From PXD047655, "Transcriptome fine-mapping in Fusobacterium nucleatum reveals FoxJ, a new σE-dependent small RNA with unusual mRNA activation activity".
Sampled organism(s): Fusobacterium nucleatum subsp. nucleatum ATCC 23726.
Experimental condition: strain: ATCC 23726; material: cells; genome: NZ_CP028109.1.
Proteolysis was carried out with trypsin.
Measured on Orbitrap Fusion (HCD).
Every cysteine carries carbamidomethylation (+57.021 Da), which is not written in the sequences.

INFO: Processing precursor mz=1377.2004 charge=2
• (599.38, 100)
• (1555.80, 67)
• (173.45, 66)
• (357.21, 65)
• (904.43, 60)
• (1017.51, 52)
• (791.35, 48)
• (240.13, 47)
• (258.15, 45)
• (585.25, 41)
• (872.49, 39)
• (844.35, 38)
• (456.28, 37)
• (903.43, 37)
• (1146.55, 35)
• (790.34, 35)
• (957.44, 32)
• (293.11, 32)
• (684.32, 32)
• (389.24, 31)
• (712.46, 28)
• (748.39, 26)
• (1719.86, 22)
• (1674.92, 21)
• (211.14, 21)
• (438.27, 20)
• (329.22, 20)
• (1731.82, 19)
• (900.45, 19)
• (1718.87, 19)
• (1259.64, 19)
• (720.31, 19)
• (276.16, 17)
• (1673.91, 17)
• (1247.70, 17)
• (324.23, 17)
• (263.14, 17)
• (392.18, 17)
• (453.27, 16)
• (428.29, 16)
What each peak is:
* 599.38 = y5
* 1555.80 = y14
* 357.21 = b4
* 240.13 = b3-18
* 258.15 = b3
* 585.25 = internal PGATEE
* 872.49 = y7
* 456.28 = b5
* 293.11 = internal YE
* 389.24 = y3
* 712.46 = y6
* 748.39 = b7
* 1719.86 = y15 isotope
* 211.14 = internal LP
* 438.27 = b5-18
* 329.22 = a4
* 1718.87 = y15
* 276.16 = y2
* 324.23 = internal LPI
* 263.14 = internal VY
* 392.18 = internal VYE
* 453.27 = internal PILE
* 428.29 = a5
Assignment: GSIVVYESTVYPGATEEVCLPILEK
Certainty: 90%
Modified residues: only the fixed ones | Molecular formula: C124H197N27O41S | Calculated mass: 2752.3881 Da | Mass error: -0.7 ppm | Cleavages seen: 11 of 24 | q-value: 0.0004 | Protein: Nucleotide sugar dehydrogenase (wbtE, D5RFH2) | Position in protein: 112-136 | Taxon: Fusobacterium nucleatum